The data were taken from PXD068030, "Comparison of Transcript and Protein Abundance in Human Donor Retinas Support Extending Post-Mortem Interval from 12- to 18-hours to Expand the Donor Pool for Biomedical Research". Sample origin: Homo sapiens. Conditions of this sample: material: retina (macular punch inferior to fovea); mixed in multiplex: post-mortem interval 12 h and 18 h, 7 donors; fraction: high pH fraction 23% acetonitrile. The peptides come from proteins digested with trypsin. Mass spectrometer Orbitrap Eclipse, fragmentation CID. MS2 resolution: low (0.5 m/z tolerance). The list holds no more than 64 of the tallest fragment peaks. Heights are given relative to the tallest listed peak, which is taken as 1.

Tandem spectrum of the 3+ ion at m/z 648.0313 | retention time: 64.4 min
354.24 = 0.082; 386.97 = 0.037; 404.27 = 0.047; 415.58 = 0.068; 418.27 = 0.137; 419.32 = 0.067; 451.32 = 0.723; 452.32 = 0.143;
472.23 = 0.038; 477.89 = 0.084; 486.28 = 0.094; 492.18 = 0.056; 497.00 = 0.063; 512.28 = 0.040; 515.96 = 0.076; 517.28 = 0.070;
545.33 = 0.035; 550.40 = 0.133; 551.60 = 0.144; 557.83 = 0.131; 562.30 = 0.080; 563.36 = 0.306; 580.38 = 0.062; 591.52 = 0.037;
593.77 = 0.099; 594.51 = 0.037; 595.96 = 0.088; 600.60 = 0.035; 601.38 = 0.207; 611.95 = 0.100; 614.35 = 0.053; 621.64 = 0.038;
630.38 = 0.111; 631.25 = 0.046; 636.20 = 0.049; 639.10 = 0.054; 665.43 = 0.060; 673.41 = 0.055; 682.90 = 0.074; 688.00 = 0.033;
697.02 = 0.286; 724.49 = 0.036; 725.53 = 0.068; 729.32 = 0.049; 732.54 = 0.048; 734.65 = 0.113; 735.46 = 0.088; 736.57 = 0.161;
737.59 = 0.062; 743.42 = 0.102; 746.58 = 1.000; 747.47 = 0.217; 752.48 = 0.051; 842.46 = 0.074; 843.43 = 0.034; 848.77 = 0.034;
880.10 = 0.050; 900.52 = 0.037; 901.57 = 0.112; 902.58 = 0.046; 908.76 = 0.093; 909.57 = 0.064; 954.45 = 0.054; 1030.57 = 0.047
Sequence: (+304.21)-VLIDGVEC(+57.02)SDVK(+304.21), probability 99%
PTMs: a TMTpro tag on the N-terminus, carbamidomethylation on C8 and a TMTpro tag on K12
Elemental formula: C72[13C]14H146N16[15N]4O27S
Explained intensity: 43%
Bonds covered: 9 of 11
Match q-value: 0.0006
Source protein: Phosphofurin acidic cluster sorting protein 2 (PACS2, Q86VP3)
Order taken from the database: D4-V6
Peak identities:
y1 451.32
y2 550.40
y3 665.43
y4 752.48
b1 404.27
b2 517.28
b3 630.38
b6 901.57
b7 1030.57
b8^2+ 595.96
b10^2+ 697.02
b11^2+ 746.58
y1 isotope 452.32
b3 isotope 631.25
b6 isotope 902.58